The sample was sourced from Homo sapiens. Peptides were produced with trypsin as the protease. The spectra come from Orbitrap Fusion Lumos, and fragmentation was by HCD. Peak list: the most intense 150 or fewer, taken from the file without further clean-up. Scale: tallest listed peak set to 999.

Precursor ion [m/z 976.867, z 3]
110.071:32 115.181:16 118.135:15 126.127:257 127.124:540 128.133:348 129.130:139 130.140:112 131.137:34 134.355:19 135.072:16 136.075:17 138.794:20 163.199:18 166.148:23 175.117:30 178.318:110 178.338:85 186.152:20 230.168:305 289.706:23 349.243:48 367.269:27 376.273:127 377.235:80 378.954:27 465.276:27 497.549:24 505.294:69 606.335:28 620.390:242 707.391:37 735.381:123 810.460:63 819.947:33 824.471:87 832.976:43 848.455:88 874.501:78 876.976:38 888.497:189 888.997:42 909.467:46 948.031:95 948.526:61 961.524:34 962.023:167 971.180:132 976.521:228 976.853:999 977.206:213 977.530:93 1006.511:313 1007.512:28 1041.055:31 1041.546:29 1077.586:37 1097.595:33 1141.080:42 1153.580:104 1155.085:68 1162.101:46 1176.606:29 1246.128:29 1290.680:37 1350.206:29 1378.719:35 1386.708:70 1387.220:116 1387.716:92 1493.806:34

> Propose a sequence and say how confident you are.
{"[+229.1629]-FQTEIQTVNK[+229.1629]QFPC[+57.0215]EPFK[+229.1629]": "99%"}

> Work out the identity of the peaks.
126.127 is tag reporter, 127.124 is tag reporter, 128.133 is tag reporter, 129.130 is tag reporter, 130.140 is tag reporter, 131.137 is tag reporter, 230.168 is whole tag, 349.243 is a1, 376.273 is y1, 377.235 is b1, 505.294 is b2, 606.335 is b3, 620.390 is y3, 735.381 is b4, 819.947 is y9++, 824.471 is b10++, 848.455 is b5, 876.976 is y10++, 888.497 is b11++, 888.997 is b11++ 13C, 909.467 is y5, 962.023 is b12++, 971.180 is parent-NH3+++, 976.853 is parent+++, 1006.511 is y6, 1007.512 is y6 13C, 1041.055 is y13++, 1097.595 is y14++, 1153.580 is y7, 1155.085 is b15++, 1162.101 is y15++, 1290.680 is b9

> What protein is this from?
Aspartate--tRNA ligase, cytoplasmic (DARS1, P14868), residues 321 to 338.